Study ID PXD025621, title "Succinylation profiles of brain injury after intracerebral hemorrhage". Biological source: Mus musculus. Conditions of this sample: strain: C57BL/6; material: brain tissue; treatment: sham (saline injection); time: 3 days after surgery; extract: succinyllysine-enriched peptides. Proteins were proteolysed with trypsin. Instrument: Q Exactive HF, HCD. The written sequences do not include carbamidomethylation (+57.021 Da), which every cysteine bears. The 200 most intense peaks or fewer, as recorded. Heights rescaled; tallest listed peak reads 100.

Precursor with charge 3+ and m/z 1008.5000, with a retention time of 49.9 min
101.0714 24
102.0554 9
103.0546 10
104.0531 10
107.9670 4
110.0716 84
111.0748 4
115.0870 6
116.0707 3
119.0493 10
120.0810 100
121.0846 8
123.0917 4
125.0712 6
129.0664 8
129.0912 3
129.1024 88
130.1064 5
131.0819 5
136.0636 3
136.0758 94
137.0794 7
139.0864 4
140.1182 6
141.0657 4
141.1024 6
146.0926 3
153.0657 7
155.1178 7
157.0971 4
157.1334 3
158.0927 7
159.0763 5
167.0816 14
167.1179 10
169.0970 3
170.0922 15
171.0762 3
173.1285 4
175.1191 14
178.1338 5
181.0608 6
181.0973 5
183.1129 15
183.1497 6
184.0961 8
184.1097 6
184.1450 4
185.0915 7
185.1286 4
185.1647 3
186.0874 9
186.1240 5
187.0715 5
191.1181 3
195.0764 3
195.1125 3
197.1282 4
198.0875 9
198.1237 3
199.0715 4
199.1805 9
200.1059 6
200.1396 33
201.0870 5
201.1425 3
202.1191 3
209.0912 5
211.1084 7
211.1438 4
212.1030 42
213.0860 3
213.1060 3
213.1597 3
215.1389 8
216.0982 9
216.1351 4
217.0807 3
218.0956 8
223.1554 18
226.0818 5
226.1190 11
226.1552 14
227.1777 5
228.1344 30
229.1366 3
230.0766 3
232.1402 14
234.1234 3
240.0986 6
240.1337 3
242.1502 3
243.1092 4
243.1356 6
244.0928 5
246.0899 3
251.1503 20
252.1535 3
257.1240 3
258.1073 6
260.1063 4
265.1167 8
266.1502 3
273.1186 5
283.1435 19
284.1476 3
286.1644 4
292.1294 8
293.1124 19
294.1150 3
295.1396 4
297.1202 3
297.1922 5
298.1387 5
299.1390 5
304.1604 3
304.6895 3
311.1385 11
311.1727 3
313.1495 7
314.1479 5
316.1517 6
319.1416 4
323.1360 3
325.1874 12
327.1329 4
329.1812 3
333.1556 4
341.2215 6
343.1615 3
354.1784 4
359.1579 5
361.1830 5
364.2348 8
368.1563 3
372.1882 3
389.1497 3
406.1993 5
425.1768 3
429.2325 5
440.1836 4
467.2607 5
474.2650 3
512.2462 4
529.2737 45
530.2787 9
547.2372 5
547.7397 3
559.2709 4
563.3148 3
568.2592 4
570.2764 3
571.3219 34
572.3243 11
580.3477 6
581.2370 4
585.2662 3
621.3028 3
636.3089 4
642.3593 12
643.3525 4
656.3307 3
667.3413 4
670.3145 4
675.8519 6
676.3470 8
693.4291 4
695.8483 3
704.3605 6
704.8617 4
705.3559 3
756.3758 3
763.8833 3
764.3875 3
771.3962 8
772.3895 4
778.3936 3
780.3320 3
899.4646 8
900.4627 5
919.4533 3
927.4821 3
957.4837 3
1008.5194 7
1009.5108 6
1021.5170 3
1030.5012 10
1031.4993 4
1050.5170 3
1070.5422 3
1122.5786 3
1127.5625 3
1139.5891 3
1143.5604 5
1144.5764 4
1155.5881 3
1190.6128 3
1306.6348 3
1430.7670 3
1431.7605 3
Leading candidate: LPANALLGEENK(+100.02)GFYYLMQELPQER, firm
Mods: succinylation on K12 | Calculated monoisotopic mass: 3022.4746 Da | Precursor mass error: +1.2 ppm | Intensity explained: 28% | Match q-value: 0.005 | Protein match: Long-chain specific acyl-CoA dehydrogenase, mitochondrial (Acadl, P51174) | Precursor neutral mass: 3022.478 Da
Matched peaks:
| m/z | ion |
|---|---|
| 101.0714 | imm(Q) |
| 102.0554 | imm(E) |
| 104.0531 | imm(M) |
| 120.0810 | imm(F) |
| 121.0846 | imm(F) isotope |
| 136.0758 | imm(Y) |
| 137.0794 | imm(Y) isotope |
| 158.0927 | y1-NH3 |
| 175.1191 | y1 |
| 183.1497 | a2 |
| 211.1438 | b2 |
| 257.1240 | ANA internal |
| 304.1604 | y2 |
| 354.1784 | PANA internal |
| 389.1497 | MQE internal |
| 467.2607 | b5 |
| 512.2462 | y4-NH3 |
| 529.2737 | y4 |
| 530.2787 | y4 isotope |
| 563.3148 | b6-NH3 |
| 580.3477 | b6 |
| 642.3593 | y5 |
| 667.3413 | b12-NH3^2 |
| 675.8519 | b12^2 |
| 693.4291 | b7 |
| 695.8483 | b13-NH3^2 |
| 704.3605 | b13^2 |
| 704.8617 | b13^2 isotope |
| 771.3962 | y6 |
| 899.4646 | y7 |
| 900.4627 | y7 isotope |
| 1030.5012 | y8 |
| 1031.4993 | y8 isotope |
| 1122.5786 | b11 |
| 1306.6348 | y10 |